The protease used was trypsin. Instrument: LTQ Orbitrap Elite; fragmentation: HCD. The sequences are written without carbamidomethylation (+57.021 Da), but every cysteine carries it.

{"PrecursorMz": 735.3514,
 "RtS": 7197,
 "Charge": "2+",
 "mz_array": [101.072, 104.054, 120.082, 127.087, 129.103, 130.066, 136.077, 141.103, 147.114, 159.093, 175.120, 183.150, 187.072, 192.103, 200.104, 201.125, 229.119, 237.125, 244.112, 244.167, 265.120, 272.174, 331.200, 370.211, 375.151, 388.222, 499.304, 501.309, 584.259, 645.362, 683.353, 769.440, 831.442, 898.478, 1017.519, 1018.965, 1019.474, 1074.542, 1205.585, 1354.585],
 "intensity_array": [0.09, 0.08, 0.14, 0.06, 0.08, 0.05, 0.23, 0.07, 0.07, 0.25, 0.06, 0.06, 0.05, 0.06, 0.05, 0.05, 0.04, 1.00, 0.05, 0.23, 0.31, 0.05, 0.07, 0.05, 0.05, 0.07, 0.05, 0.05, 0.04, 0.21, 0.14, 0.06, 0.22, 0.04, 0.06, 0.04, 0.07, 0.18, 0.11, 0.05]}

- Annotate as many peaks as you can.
  * 237.125 = a2
* 265.120 = b2
* 159.093 = immonium W
* 136.077 = immonium Y
* 244.167 = y2
* 831.442 = y8
* 645.362 = y7
* 1074.542 = y10
* 1205.585 = y11
* 104.054 = immonium M
* 129.103 = y1-H2O
* 147.114 = y1
* 388.222 = y4
* 331.200 = y3
* 1017.519 = y9
* 370.211 = y4-H2O
* 501.309 = y5
* 201.125 = internal SL
* 244.112 = internal GW
* 375.151 = internal MGW

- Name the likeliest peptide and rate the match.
  1. TYMGWWGSLGSPK (99%)

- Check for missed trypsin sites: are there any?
  Zero.

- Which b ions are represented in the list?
  b2.